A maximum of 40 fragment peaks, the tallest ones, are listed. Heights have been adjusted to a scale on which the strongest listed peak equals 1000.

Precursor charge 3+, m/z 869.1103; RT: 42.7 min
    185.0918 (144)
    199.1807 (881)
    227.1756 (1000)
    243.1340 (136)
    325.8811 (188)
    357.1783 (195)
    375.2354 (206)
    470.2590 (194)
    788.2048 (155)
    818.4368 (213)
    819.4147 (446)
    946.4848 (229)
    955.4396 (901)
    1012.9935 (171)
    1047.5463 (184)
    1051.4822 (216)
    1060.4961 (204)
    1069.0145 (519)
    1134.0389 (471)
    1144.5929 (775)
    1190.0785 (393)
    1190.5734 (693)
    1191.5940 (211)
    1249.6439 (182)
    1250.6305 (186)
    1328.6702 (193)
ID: ILLENLGEASSQPSPTQSVQETVR, carrying a sodium ion in place of a proton (+21.982 Da) at an undetermined site 40%; alternatively none of these 60%
Observed mass: 2604.309 Da
Peak identities:
375.2354	y3
818.4368	y7
946.4848	y8
1047.5463	y9
1144.5929	y10
1328.6702	y12
955.4396	y18^2
1069.0145	y20^2
1190.0785	y22^2
227.1756	b2
1060.4961	y20-NH3^2
199.1807	a2
185.0918	internal-PS
243.1340	internal-LE
357.1783	internal-LEN
470.2590	internal-LLEN
1190.5734	y22^2 isotope

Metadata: Enzymatic digestion was performed using trypsin. Instrument: Q Exactive; fragmentation: HCD.